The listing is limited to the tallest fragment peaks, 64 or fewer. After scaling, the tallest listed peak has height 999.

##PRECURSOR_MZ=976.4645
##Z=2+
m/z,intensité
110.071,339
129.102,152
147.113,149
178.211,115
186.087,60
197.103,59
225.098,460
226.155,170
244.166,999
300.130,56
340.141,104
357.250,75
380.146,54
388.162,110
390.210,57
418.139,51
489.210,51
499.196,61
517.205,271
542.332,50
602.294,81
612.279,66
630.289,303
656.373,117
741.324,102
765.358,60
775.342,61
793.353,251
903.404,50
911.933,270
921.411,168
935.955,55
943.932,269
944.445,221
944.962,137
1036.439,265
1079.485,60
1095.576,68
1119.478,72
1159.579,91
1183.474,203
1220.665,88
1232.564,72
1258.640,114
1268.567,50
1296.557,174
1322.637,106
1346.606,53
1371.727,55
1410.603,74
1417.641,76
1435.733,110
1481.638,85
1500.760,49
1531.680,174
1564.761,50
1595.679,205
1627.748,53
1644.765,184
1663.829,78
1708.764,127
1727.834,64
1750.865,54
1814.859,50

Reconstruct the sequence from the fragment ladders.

A precursor at m/z 976.4645 with charge 2+ means a neutral mass of 1950.914 Da.

y ions read from the C-terminal end; the starting point is water plus a proton (19.018):
y1 147.113: +128.095 = K
y2 244.166: +97.053 = P
y3 357.250: +113.084 = L/I
y5 542.332: +185.082 = perhaps A + N, or G + Q (order unknown)
y6 656.373: +114.041 = N
y(n) 1159.579: +503.206 = residues not identified by this step
y(n) 1322.637: +163.058 = Y
y(n) 1435.733: +113.096 = L/I
y(n) 1564.761: +129.028 = E
y(n) 1727.834: +163.073 = Y
y(n) 1814.859: +87.025 = S
Step from the last y ion to MH+: 137.06 = H

We read the b series from the N-terminus, starting from a proton (1.007):
b2 225.098: +224.091 = perhaps H + S (order unknown)
b3 388.162: +163.064 = Y
b4 517.205: +129.043 = E
b5 630.289: +113.084 = L/I
b6 793.353: +163.064 = Y
b7 921.411: +128.058 = Q
b8 1036.439: +115.028 = D
b9 1183.474: +147.035 = M(+15.99)
b10 1296.557: +113.083 = L/I
b11 1410.603: +114.046 = N
b12 1481.638: +71.035 = A
b13 1595.679: +114.041 = N
b14 1708.764: +113.085 = L/I
From the end of the b ladder to the whole peptide (MH+, less water): 225.15 = perhaps K + P (order unknown)

The spectrum is assigned to HSYELYQDM[Oxidation]INANIPK, calculated mass 1950.915 Da. Telling L from I takes more than these masses.

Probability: 99%
Explained peaks: 147.113 y1; 244.166 y2; 357.250 y3; 542.332 y5; 656.373 y6; 1159.579 y10; 1322.637 y11; 1435.733 y12; 1564.761 y13; 1727.834 y14; 1814.859 y15; 225.098 b2; 388.162 b3; 517.205 b4; 630.289 b5; 793.353 b6; 921.411 b7; 1036.439 b8; 1183.474 b9; 1296.557 b10; 1410.603 b11; 1481.638 b12; 741.324 b12++; 1595.679 b13; 1708.764 b14; 129.102 y1-H2O; 226.155 y2-H2O; 1095.576 y10-CH4SO; 1258.640 y11-CH4SO; 1371.727 y12-CH4SO; 1500.760 y13-CH4SO; 1663.829 y14-CH4SO; 1750.865 y15-CH4SO; 499.196 b4-H2O; 612.279 b5-H2O; 775.342 b6-H2O; 1119.478 b9-CH4SO; 1232.564 b10-CH4SO; 1346.606 b11-CH4SO; 1417.641 b12-CH4SO; 1531.680 b13-CH4SO; 1644.765 b14-CH4SO; 197.103 a2; 489.210 a4; 602.294 a5; 765.358 a6; 1268.567 a10; 186.087 int NA; 300.130 int NAN; 380.146 int SYE; 110.071 immonium H